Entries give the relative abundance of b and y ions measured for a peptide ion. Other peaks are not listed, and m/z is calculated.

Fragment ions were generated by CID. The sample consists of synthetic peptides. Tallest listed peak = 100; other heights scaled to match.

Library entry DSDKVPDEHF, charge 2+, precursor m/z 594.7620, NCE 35
203.066   3 b2
303.145   8 y2
318.093   2 b3
432.188   42 y3
436.219   14 y7 2+
446.188   25 b4
493.733   10 y8 2+
512.223   38 b9 2+
537.249   33 y9 2+
545.257   65 b5
547.215   5 y4
642.309   4 b6
644.267   100 y5
743.336   36 y6
757.336   57 b7
871.431   5 y7
886.379   19 b8
986.458   5 y8
1023.438   2 b9

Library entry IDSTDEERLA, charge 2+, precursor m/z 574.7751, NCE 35
203.139   7 y2
229.118   28 b2
316.150   8 b3
359.240   20 y3
366.680   1 y6 2+
417.198   5 b4
460.720   12 y8 2+
473.709   50 b8 2+
488.283   26 y4
518.233   4 y9 2+
530.251   100 b9 2+
532.225   15 b5
617.325   23 y5
661.268   5 b6
732.352   35 y6
790.310   5 b7
833.400   18 y7
920.432   76 y8
946.411   26 b8
1035.459   12 y9

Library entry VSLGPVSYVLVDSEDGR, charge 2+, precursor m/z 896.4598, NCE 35
347.167   6 y3
357.213   4 b4
445.714   4 y8 2+
454.266   9 b5
476.210   9 y4
495.249   4 y9 2+
553.334   12 b6
563.242   48 y5
620.296   7 y11 2+
640.366   9 b7
669.830   8 y12 2+
678.269   100 y6
718.357   37 y13 2+
746.868   33 y14 2+
777.337   72 y7
803.430   90 b8
846.926   16 y16 2+
890.421   45 y8
902.498   3 b9
989.490   55 y9
1015.582   18 b10
1114.651   26 b11
1152.553   54 y10
1229.678   12 b12
1239.585   71 y11
1316.710   5 b13
1338.654   4 y12
1435.706   30 y13
1445.752   2 b14
1492.728   17 y14
1560.779   6 b15
1605.812   2 y15
1617.801   3 b16

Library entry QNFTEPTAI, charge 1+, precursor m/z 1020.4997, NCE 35
390.177   9 b3
401.239   100 y4
491.225   4 b4
530.282   10 y5
620.267   98 b5
631.330   10 y6
717.320   2 b6
778.398   13 y7
818.368   12 b7
889.405   74 b8
892.441   2 y8

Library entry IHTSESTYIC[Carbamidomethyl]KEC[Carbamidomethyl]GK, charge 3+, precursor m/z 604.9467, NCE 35
251.150   16 b2
352.198   2 b3
364.165   2 y3
391.170   2 y6 2+
447.712   2 y7 2+
493.208   2 y4
529.244   2 y8 2+
579.768   1 y9 2+
596.769   2 b10 2+
621.302   2 y5
623.284   4 y10 2+
687.805   1 y11 2+
725.338   3 b12 2+
731.321   6 y12 2+
781.845   100 y13 2+
850.374   2 y14 2+
894.417   2 y7
919.416   1 b8

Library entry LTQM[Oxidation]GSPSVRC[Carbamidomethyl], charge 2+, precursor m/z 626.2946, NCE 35
335.150   22 y2
343.198   4 b3
381.682   2 y7 2+
434.218   4 y3
455.199   2 y8 2+
490.233   11 b4
519.229   59 y9 2+
521.250   6 y4
537.274   14 b10 2+
547.254   4 b5
569.753   19 y10 2+
618.303   100 y5
634.286   3 b6
705.335   10 y6
731.339   1 b7
762.356   32 y7
818.371   3 b8
909.392   20 y8
917.440   10 b9
1037.450   4 y9
1073.541   6 b10

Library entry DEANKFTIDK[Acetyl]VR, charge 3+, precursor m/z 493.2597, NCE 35
175.119   2 y1
245.077   19 b2
274.187   8 y2
280.164   5 y4 2+
316.114   3 b3
336.706   12 y5 2+
387.229   3 y6 2+
403.688   8 b7 2+
430.157   1 b4
444.293   8 y3
460.764   10 y7 2+
517.743   3 b9 2+
524.811   3 y8 2+
558.252   2 b5
559.320   39 y4
581.833   17 y9 2+
602.796   3 b10 2+
617.351   100 y10 2+
652.330   2 b11 2+
672.404   11 y5
705.320   3 b6
773.452   3 y6
806.368   11 b7
919.452   2 b8
920.520   1 y7

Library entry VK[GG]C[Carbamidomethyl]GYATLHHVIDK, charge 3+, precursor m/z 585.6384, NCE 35
262.140   19 y2
306.179   1 y5 2+
342.214   7 b2
361.668   1 b5 2+
374.709   7 y6 2+
375.224   9 y3
397.187   4 b6 2+
431.251   4 y7 2+
447.711   2 b7 2+
474.292   7 y4
481.775   6 y8 2+
502.244   7 b3
504.253   3 b8 2+
517.293   8 y9 2+
559.266   11 b4
572.782   59 b9 2+
598.825   3 y10 2+
611.351   29 y5
627.336   18 y11 2+
641.311   7 b10 2+
690.846   13 b11 2+
707.351   100 y12 2+
722.329   8 b5
747.388   24 b12 2+
748.410   19 y6
793.366   7 b6
804.901   36 b13 2+
828.420   14 y13 2+
861.494   4 y7
894.414   6 b7
962.542   2 y8
1007.498   3 b8
1033.579   1 y9
1144.557   1 b9

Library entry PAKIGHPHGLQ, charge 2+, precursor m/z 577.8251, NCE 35
169.097   2 b2
234.152   5 b5 2+
260.160   2 y2
297.192   17 b3
317.182   5 y3
410.276   36 b4
419.738   8 b8 2+
429.733   2 y8 2+
448.248   9 b9 2+
454.241   13 y4
467.298   12 b5
493.780   67 y9 2+
504.791   100 b10 2+
529.299   21 y10 2+
551.294   93 y5
604.357   82 b6
688.353   12 y6
701.409   5 b7
745.374   82 y7
838.468   26 b8
858.458   56 y8
895.490   6 b9
986.553   10 y9
1008.574   48 b10
1057.590   3 y10

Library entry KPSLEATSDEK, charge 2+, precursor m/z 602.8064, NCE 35
226.155   12 b2
276.155   39 y2
391.182   3 y3
426.271   3 b4
478.214   3 y4
529.754   3 b10 2+
538.759   39 y10 2+
555.314   8 b5
579.262   7 y5
626.351   6 b6
650.299   12 y6
727.398   3 b7
779.342   14 y7
814.430   3 b8
892.426   10 y8
929.457   100 b9
979.458   33 y9
1058.500   21 b10
1076.511   51 y10

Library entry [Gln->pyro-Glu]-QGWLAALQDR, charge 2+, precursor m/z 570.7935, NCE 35
175.119   3 y1
290.146   19 y2
355.140   8 b3
393.727   3 y7 2+
418.204   60 y3
468.224   34 b4
486.767   6 y8 2+
515.277   2 y9 2+
531.289   65 y4
539.261   97 b5
602.326   100 y5
610.298   65 b6
673.363   45 y6
723.382   50 b7
786.447   7 y7
851.441   7 b8
966.468   3 b9

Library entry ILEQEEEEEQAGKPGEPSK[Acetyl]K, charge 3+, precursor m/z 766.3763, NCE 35
227.175   3 b2
317.218   2 y2
356.218   3 b3
392.714   7 y7 2+
404.250   1 y3
456.761   5 y8 2+
484.277   3 b4
485.272   6 y9 2+
501.303   8 y4
520.790   4 y10 2+
584.820   11 y11 2+
613.319   6 b5
630.346   2 y5
649.341   8 y12 2+
687.367   3 y6
713.862   8 y13 2+
742.362   6 b6
757.354   44 b13 2+
778.384   8 y14 2+
784.420   23 y7
805.881   1 b14 2+
834.392   5 b15 2+
842.905   21 y15 2+
871.404   3 b7
898.913   6 b16 2+
907.426   25 y16 2+
969.536   1 y9
971.455   29 y17 2+
1000.447   2 b8
1035.977   100 y18 2+
1040.573   2 y10
1076.008   2 b19 2+
1092.519   13 y19 2+
1129.490   3 b9
1257.548   2 b10
1328.585   2 b11
1385.607   5 b12
1513.702   2 b13

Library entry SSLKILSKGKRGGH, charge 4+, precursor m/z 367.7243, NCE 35
156.077   2 y1
175.071   7 b2
185.443   3 y5 3+
213.098   2 y2
247.149   1 y7 3+
270.120   4 y3
276.160   6 y8 3+
277.662   1 y5 2+
306.172   12 y6 2+
313.854   6 y9 3+
321.713   2 b6 2+
348.225   9 b10 3+
351.549   19 y10 3+
394.247   25 y11 3+
413.736   25 y8 2+
416.250   3 b4
426.221   12 y4
431.942   100 y12 3+
438.273   12 b13 3+
457.787   1 b9 2+
460.953   55 y13 3+
470.278   21 y9 2+
526.820   34 y10 2+
529.334   8 b5
590.867   6 y11 2+
611.337   4 y6
642.419   2 b6

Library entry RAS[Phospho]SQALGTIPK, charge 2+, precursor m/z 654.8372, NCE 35
228.146   9 b2
244.166   100 y2
314.705   8 y6 2+
341.139   6 b6 2+
357.250   29 y3
395.144   4 b3
397.681   5 b7 2+
414.253   3 y8 2+
426.192   32 b8 2+
458.297   9 y4
476.716   7 b9 2+
482.176   5 b4
515.319   38 y5
533.258   5 b10 2+
541.268   11 y10 2+
576.787   10 y11 2+
581.784   14 b11 2+
610.234   10 b5
628.403   24 y6
681.272   16 b6
699.440   10 y7
794.356   22 b7
827.499   20 y8
851.377   7 b8
914.531   3 y9
952.425   9 b9
1065.509   55 b10
1081.529   6 y10
1152.566   3 y11
1162.562   2 b11